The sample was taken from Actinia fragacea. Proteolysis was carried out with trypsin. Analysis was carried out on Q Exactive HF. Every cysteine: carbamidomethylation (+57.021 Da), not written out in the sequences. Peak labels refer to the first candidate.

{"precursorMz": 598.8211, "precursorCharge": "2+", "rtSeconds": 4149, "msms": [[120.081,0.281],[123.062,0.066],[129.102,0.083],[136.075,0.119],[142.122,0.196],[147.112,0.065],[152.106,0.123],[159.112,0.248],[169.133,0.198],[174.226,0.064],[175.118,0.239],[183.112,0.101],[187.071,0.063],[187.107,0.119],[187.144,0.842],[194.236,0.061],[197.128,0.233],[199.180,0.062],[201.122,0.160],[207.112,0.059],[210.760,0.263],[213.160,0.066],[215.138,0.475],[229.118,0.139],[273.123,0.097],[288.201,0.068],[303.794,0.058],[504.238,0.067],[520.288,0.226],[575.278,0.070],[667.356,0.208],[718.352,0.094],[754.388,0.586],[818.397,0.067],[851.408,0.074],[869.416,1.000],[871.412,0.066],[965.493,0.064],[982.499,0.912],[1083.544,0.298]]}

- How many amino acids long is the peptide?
  A total of 10 residues.

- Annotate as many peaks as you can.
  imm(F): 120.081
y1: 175.118
a2: 187.144
b2-H2O: 197.128
internal LD-CO: 201.122
b2: 215.138
internal LD: 229.118
y2: 288.201
y4: 520.288
y5: 667.356
y6: 754.388
y7-H2O: 851.408
y7: 869.416
y8: 982.499
y9: 1083.544

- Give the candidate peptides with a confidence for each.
  LTLDSFTMLR
Estimated confidence: 0.99

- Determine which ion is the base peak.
  m/z 869.416 is y7: the last 7 residues (DSFTMLR), charge 1+.

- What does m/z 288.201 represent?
  m/z 288.201 represents y2, namely the last 2 residues (LR), charge 1+.

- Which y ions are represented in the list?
  y1, y2, y4, y5, y6, y7, y8 and y9.

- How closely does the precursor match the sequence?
  The calculated m/z comes out at 598.8208, for an error of +0.5 ppm.